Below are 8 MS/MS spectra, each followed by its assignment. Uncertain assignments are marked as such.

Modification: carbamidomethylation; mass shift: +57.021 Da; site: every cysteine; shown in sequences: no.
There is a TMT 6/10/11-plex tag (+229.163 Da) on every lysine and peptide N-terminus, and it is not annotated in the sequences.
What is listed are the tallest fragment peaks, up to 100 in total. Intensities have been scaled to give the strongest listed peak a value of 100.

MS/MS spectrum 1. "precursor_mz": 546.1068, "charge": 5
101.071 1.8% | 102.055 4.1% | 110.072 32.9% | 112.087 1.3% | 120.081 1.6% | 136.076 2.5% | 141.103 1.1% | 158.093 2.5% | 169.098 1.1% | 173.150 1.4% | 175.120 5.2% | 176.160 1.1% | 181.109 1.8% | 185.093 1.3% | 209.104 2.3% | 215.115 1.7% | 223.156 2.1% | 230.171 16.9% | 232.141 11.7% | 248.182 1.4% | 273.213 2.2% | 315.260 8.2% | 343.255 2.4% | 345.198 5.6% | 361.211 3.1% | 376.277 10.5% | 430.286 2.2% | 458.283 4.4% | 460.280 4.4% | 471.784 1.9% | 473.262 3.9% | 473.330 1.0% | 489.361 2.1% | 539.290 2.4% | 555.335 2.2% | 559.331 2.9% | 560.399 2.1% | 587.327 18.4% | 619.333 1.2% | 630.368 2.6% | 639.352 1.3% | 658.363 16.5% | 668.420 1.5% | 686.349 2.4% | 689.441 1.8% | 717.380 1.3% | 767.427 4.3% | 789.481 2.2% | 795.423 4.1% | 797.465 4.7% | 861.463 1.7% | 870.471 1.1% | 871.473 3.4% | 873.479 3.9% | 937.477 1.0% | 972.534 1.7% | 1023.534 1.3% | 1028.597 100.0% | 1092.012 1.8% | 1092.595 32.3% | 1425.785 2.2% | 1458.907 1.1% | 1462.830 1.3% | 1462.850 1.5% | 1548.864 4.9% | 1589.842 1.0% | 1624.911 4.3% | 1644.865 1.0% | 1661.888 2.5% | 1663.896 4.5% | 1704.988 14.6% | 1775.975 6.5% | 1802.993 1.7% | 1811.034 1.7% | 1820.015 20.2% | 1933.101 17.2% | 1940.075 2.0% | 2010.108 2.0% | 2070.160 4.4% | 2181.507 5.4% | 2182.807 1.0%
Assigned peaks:
| m/z | ion |
|---|---|
| 102.055 | immonium E |
| 110.072 | immonium H |
| 112.087 | immonium R-NH3 |
| 230.171 | cleaved tag |
| 345.198 | b1 |
| 376.277 | y1 |
| 430.286 | a2 |
| 458.283 | b2 |
| 471.784 | y6-H2O 2+ |
| 489.361 | y2 |
| 559.331 | a3 |
| 560.399 | y3 |
| 587.327 | b3 |
| 630.368 | a4 |
| 658.363 | b4 |
| 689.441 | y4 |
| 767.427 | a5 |
| 795.423 | b5 |
| 1023.534 | b7 |
Top candidate: DLEAHIDSANKNRDEAIK (confidence 99%)
Mass error: +0.3 ppm | Bond coverage: 10 of 17 | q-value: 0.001

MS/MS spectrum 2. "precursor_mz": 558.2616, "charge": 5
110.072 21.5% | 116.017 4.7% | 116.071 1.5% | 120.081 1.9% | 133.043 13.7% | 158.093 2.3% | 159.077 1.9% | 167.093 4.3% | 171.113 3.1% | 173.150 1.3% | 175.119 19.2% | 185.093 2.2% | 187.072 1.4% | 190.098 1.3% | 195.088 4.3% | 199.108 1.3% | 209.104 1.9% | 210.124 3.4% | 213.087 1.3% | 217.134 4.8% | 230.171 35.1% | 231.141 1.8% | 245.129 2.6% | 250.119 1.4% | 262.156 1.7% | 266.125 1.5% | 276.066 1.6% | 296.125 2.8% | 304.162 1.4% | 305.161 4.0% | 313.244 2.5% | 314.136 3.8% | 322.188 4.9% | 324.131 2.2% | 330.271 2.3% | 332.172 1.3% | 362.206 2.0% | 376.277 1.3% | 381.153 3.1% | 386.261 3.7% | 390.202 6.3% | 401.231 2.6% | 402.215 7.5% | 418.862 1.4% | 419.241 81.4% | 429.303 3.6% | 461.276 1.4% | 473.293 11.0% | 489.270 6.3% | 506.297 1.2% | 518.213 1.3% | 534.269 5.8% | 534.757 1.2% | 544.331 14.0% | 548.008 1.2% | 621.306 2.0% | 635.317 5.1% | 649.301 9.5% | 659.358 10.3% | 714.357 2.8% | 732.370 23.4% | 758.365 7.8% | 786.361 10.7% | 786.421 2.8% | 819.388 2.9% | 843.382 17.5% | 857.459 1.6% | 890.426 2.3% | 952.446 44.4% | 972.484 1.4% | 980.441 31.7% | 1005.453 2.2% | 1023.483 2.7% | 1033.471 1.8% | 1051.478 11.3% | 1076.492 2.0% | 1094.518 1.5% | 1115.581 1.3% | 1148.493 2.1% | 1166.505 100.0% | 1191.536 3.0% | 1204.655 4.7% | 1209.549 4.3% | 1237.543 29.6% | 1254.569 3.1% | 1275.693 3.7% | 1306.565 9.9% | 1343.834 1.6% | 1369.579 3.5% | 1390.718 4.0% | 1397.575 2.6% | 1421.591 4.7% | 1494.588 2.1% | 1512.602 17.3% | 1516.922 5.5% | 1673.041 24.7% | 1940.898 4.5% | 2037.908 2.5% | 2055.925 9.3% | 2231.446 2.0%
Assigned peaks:
| m/z | ion |
|---|---|
| 110.072 | immonium H |
| 120.081 | immonium F |
| 133.043 | immonium C(cam) |
| 158.093 | y1-NH3 |
| 159.077 | int AD-CO |
| 167.093 | int HG-CO |
| 171.113 | int PT-CO |
| 175.119 | y1 |
| 185.093 | int DP-CO |
| 187.072 | int AD |
| 195.088 | int HG |
| 199.108 | int PT |
| 209.104 | int HA |
| 210.124 | y3 2+ |
| 213.087 | int DP |
| 217.134 | int PF-CO |
| 230.171 | cleaved tag |
| 245.129 | int PF |
| 266.125 | int GHA |
| 276.066 | int CD |
| 296.125 | int DPT-H2O |
| 305.161 | y2-NH3 |
| 314.136 | int DPT |
| 322.188 | y2 |
| 324.131 | int HAD |
| 362.206 | a1 |
| 381.153 | int GHAD |
| 390.202 | b1 |
| 401.231 | y3-H2O |
| 419.241 | y3 |
| 429.303 | int AK |
| 461.276 | a2 |
| 473.293 | int KD |
| 489.270 | b2 |
| 534.269 | y4 |
| 544.331 | int DAK |
| 621.306 | a3 |
| 635.317 | y5 |
| 649.301 | b3 |
| 659.358 | int DAKD |
| 714.357 | y6-H2O |
| 732.370 | y6 |
| 758.365 | a4 |
| 786.361 | b4 |
| 843.382 | b5 |
| 952.446 | a6 |
| 980.441 | b6 |
| 1023.483 | a7 |
| 1033.471 | b7-H2O |
| 1051.478 | b7 |
| 1148.493 | b8-H2O |
| 1166.505 | b8 |
| 1204.655 | y8 |
| 1209.549 | a9 |
| 1237.543 | b9 |
| 1275.693 | y9 |
| 1369.579 | a10 |
| 1390.718 | y10 |
| 1397.575 | b10 |
| 1494.588 | b11-H2O |
| 1512.602 | b11 |
| 1940.898 | b13 |
| 2037.908 | b14-H2O |
| 2055.925 | b14 |
Top candidate: CVCHGHADACDAKDPTDPFR (confidence 99%)
Mass error: -0.5 ppm | Bond coverage: 19 of 19 | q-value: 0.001

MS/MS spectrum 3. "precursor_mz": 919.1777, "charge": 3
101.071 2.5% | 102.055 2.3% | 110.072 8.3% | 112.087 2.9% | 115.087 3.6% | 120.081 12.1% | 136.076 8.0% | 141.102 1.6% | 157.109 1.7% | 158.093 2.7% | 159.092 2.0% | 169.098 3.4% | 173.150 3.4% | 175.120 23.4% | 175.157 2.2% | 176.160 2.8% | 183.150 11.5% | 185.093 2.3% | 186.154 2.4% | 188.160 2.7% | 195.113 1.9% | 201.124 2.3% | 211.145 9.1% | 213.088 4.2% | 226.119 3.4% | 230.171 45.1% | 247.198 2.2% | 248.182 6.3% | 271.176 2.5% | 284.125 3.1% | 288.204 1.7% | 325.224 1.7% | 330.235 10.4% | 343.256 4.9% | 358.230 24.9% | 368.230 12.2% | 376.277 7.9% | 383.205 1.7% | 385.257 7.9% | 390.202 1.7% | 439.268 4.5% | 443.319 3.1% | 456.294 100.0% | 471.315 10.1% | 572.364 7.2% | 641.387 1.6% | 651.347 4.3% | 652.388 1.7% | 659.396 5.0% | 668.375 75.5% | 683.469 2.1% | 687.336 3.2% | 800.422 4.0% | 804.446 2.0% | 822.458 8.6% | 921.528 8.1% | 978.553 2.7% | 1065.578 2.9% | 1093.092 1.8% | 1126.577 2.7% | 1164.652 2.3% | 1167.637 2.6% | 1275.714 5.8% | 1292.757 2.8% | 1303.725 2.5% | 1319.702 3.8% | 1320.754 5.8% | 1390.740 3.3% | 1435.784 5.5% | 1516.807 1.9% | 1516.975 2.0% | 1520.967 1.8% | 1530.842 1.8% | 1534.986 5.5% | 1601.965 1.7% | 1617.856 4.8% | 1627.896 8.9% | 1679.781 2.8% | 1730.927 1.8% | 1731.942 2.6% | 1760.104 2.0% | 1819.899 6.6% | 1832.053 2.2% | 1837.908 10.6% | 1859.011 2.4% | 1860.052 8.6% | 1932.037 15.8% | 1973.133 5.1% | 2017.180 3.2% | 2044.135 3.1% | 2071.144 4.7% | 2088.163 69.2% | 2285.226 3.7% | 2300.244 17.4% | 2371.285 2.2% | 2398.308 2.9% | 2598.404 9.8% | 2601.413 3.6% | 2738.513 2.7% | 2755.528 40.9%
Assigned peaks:
| m/z | ion |
|---|---|
| 101.071 | immonium Q |
| 102.055 | immonium E |
| 112.087 | immonium R-NH3 |
| 136.076 | immonium Y |
| 141.102 | int AP-CO |
| 157.109 | y1-H2O |
| 158.093 | y1-NH3 |
| 169.098 | int AP |
| 175.120 | y1 |
| 183.150 | int PL-CO |
| 185.093 | int DP-CO |
| 201.124 | int VT |
| 211.145 | int PL |
| 213.088 | int DP |
| 230.171 | cleaved tag |
| 271.176 | y2-NH3 |
| 284.125 | int PDA |
| 288.204 | y2 |
| 330.235 | a1 |
| 358.230 | b1 |
| 368.230 | y3-NH3 |
| 385.257 | y3 |
| 439.268 | y4-NH3 |
| 443.319 | a2 |
| 456.294 | y4 |
| 471.315 | b2 |
| 572.364 | b3 |
| 641.387 | b4-H2O |
| 651.347 | y6-NH3 |
| 659.396 | b4 |
| 668.375 | y6 |
| 804.446 | b5-H2O |
| 822.458 | b5 |
| 921.528 | b6 |
| 978.553 | b7 |
| 1065.578 | b8 |
| 1126.577 | y10 |
| 1164.652 | b9 |
| 1292.757 | a10 |
| 1303.725 | b10-NH3 |
| 1320.754 | b10 |
| 1435.784 | y13 |
| 1832.053 | a15 |
| 1860.052 | b15 |
| 1973.133 | b16 |
| 2071.144 | b17-NH3 |
| 2088.163 | b17 |
| 2285.226 | y21 |
| 2300.244 | b19 |
| 2371.285 | b20 |
| 2398.308 | y22 |
| 2755.528 | precursor |
Top candidate: QLTSYVGSVRPLVTELDPDAPIR (confidence 99%)
Mass error: -0.2 ppm | Bond coverage: 18 of 22 | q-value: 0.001

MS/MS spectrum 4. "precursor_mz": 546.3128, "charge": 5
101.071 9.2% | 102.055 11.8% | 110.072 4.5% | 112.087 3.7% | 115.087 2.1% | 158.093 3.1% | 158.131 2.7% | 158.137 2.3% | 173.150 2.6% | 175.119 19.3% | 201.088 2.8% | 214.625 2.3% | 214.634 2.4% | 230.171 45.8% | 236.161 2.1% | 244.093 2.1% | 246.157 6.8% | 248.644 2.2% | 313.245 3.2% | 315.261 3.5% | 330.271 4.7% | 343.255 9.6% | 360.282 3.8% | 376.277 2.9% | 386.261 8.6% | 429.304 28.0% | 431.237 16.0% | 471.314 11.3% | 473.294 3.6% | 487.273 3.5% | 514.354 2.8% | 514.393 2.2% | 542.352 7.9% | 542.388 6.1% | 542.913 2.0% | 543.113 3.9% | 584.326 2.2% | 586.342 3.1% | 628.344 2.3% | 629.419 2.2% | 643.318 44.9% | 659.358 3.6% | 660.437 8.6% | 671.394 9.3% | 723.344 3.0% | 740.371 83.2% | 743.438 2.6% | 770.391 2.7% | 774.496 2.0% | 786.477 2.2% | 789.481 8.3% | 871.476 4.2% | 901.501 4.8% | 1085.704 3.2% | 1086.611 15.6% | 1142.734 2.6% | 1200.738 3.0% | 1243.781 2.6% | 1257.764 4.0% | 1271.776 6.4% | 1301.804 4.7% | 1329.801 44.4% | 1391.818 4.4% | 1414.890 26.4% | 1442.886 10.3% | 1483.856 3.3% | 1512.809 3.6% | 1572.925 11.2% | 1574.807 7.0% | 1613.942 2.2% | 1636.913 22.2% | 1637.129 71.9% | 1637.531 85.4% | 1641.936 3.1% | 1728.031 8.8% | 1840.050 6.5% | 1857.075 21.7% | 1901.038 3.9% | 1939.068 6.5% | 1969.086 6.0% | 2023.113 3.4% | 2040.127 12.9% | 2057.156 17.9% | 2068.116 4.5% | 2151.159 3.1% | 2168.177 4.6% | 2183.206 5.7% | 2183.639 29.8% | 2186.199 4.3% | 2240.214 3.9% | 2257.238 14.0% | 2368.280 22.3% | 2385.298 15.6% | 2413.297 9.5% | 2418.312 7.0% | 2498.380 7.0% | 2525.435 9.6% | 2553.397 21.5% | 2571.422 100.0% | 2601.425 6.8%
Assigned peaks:
| m/z | ion |
|---|---|
| 101.071 | immonium Q |
| 102.055 | immonium E |
| 112.087 | immonium R-NH3 |
| 158.093 | y1-NH3 |
| 175.119 | y1 |
| 230.171 | cleaved tag |
| 315.261 | a1 |
| 343.255 | b1 |
| 471.314 | b2 |
| 514.354 | a3 |
| 542.352 | b3 |
| 542.913 | precursor-NH3 5+ |
| 543.113 | precursor-NH3 5+ M+1 |
| 660.437 | y3 |
| 671.394 | b4 |
| 789.481 | y4 |
| 871.476 | b6 |
| 901.501 | y5-NH3 |
| 1086.611 | y7 |
| 1613.942 | a10 |
| 1641.936 | b10 |
| 1728.031 | y10 |
| 1840.050 | y11-NH3 |
| 1857.075 | y11 |
| 1939.068 | b13 |
| 1969.086 | y12-NH3 |
| 2040.127 | y13-NH3 |
| 2057.156 | y13 |
| 2068.116 | b14 |
| 2168.177 | y14-H2O |
| 2186.199 | y14 |
| 2240.214 | y15-NH3 |
| 2257.238 | y15 |
| 2368.280 | y16-NH3 |
| 2385.298 | y16 |
Top candidate: LQAEAEEQKRPAEEQKR (confidence 99%)
Mass error: -0.3 ppm | Bond coverage: 10 of 16 | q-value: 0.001

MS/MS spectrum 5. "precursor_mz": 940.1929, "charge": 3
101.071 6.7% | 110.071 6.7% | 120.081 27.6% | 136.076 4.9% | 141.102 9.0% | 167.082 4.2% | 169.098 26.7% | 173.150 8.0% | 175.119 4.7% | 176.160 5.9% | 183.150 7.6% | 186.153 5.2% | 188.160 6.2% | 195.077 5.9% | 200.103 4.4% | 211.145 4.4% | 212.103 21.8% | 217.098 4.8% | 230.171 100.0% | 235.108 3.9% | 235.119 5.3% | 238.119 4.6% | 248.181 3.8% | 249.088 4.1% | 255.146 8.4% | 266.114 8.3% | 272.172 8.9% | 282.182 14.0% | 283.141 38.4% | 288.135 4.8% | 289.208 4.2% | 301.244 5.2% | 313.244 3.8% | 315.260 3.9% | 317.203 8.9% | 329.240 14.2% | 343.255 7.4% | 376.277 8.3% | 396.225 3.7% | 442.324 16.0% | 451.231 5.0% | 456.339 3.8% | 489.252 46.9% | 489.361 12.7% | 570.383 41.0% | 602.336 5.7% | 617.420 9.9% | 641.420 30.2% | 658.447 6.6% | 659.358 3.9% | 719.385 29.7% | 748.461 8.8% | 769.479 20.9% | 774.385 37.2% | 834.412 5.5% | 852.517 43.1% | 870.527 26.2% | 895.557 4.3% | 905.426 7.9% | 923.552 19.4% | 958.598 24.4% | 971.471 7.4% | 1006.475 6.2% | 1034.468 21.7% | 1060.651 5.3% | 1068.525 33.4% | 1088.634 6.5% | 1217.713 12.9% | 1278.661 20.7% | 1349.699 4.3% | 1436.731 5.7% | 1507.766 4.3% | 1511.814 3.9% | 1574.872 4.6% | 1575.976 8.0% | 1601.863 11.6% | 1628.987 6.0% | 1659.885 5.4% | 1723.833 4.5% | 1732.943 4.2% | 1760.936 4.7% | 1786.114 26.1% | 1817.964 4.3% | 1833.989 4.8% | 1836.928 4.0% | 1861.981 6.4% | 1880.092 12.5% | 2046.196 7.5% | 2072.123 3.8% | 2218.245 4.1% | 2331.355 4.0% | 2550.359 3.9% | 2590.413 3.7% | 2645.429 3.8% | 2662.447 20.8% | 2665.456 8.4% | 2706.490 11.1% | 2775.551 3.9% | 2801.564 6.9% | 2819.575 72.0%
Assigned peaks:
| m/z | ion |
|---|---|
| 101.071 | immonium Q |
| 230.171 | cleaved tag |
| 289.208 | a1 |
| 317.203 | b1 |
| 489.252 | b3 |
| 489.361 | y2 |
| 602.336 | b4 |
| 617.420 | y3 |
| 659.358 | b5 |
| 748.461 | y4 |
| 774.385 | b6 |
| 905.426 | b7 |
| 958.598 | y6 |
| 1006.475 | a8 |
| 1034.468 | b8 |
| 1217.713 | y9 |
| 1601.863 | b11 |
Top candidate: SGDLGDMEPLKGTTPLMQKI (confidence 99%)
Mass error: -0.7 ppm | Bond coverage: 12 of 19 | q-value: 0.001

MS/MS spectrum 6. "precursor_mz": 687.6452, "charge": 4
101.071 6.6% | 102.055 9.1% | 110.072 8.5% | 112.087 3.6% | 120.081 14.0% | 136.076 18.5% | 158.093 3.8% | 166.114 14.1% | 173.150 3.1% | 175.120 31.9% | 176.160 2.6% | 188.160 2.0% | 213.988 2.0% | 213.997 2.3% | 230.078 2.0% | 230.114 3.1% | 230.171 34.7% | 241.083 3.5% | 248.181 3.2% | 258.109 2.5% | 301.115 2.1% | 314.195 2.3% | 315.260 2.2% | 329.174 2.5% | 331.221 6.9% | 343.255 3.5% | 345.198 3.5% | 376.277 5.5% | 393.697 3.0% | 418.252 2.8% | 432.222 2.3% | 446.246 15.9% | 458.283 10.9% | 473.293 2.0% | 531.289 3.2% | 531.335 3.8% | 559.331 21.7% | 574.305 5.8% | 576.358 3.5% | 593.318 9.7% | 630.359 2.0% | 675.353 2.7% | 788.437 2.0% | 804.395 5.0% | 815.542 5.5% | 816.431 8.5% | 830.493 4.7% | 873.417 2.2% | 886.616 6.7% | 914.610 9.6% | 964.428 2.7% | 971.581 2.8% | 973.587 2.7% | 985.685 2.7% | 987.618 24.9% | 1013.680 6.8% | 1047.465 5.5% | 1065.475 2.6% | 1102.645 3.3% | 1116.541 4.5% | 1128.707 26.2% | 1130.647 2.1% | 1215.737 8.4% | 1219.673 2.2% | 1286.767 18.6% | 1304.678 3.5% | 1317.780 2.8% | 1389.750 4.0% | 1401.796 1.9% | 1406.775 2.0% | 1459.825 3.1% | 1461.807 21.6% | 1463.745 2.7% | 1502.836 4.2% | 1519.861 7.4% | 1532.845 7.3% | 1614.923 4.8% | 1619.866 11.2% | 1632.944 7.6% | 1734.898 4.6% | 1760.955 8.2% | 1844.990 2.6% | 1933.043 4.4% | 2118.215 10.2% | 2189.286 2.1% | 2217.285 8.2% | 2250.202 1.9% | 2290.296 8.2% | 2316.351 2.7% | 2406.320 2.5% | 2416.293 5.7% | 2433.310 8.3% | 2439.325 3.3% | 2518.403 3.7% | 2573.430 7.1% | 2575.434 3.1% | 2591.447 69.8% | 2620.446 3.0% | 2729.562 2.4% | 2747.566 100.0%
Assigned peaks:
| m/z | ion |
|---|---|
| 101.071 | immonium Q |
| 102.055 | immonium E |
| 112.087 | immonium R-NH3 |
| 158.093 | y1-NH3 |
| 175.120 | y1 |
| 230.171 | cleaved tag |
| 315.260 | a1 |
| 343.255 | b1 |
| 432.222 | y3 |
| 458.283 | b2 |
| 531.289 | y4 |
| 630.359 | y5 |
| 815.542 | b3 |
| 886.616 | a4 |
| 914.610 | b4 |
| 985.685 | a5 |
| 987.618 | y6 |
| 1013.680 | b5 |
| 1102.645 | y7 |
| 1128.707 | b6 |
| 1215.737 | b7 |
| 1286.767 | y9 |
| 1401.796 | y10 |
| 1461.807 | b9 |
| 1532.845 | b10 |
| 1619.866 | y12 |
| 1734.898 | y13 |
| 1760.955 | b12 |
| 1933.043 | y15 |
| 2118.215 | b13 |
| 2189.286 | a14 |
| 2217.285 | b14 |
| 2290.296 | y16 |
| 2316.351 | b15 |
| 2747.566 | precursor |
Top candidate: LDKVVDSMDALDKVVQER (confidence 99%)
Mass error: +0.3 ppm | Bond coverage: 16 of 17 | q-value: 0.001

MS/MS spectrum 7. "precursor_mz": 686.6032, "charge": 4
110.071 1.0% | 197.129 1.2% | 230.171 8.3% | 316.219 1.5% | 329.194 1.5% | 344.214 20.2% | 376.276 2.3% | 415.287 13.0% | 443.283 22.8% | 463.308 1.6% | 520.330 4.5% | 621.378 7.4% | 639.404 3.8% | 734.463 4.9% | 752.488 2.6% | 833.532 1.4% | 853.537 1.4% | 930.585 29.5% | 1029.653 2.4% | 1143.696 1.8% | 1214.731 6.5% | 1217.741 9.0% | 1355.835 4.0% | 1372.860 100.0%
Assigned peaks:
| m/z | ion |
|---|---|
| 110.071 | immonium H |
| 230.171 | cleaved tag |
| 329.194 | y3 |
Top candidate: ALCLCHTVQVKDDDSVDGPR (confidence 60%)

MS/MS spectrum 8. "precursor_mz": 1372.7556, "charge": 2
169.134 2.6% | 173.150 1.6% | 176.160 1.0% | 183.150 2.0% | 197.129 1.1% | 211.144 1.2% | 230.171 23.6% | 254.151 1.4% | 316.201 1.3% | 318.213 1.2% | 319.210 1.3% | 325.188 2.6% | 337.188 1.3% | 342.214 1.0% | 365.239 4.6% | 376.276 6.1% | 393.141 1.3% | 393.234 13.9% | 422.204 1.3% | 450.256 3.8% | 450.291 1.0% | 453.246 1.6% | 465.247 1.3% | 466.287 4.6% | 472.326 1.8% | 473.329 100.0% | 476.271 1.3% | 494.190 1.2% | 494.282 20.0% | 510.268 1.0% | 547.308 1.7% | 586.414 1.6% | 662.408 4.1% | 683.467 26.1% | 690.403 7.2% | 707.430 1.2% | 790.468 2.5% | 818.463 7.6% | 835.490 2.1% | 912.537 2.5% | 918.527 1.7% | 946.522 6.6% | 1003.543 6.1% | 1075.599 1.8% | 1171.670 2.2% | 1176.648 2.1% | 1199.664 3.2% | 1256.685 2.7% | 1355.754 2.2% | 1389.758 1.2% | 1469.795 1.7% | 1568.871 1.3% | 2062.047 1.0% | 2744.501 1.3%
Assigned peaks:
| m/z | ion |
|---|---|
| 169.134 | int PV-CO |
| 183.150 | int PI-CO |
| 197.129 | int PV |
| 211.144 | int PI |
| 230.171 | cleaved tag |
| 254.151 | int GPV |
| 325.188 | int PVQ |
| 365.239 | a1 |
| 376.276 | y1 |
| 393.141 | int YGGD |
| 393.234 | b1 |
| 453.246 | int PVQQ |
| 466.287 | a2 |
| 473.329 | y2 |
| 476.271 | b2-H2O |
| 494.282 | b2 |
| 510.268 | int PVQQG |
| 586.414 | y3 |
| 662.408 | a4 |
| 683.467 | y4 |
| 690.403 | b4 |
| 790.468 | a5 |
| 818.463 | b5 |
| 912.537 | y7 |
| 918.527 | a6 |
| 946.522 | b6 |
| 1003.543 | b7 |
| 1075.599 | y8 |
| 1171.670 | a9 |
| 1176.648 | y9 |
| 1199.664 | b9 |
| 1256.685 | b10 |
| 1355.754 | b11 |
| 1389.758 | y11 |
| 1469.795 | b12 |
| 1568.871 | b13 |
| 2062.047 | b18 |
| 2744.501 | precursor |
Top candidate: YTPVQQGPVGVNVTYGGDPIPK (confidence 99%)
Mass error: +0.6 ppm | Bond coverage: 17 of 21 | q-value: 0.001

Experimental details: Organism(s): Homo sapiens. Protease for the digest: trypsin. The data come from Q Exactive HF-X. The peak lists were processed by MaxQuant, which moves fragments of known charge to their 1+ m/z.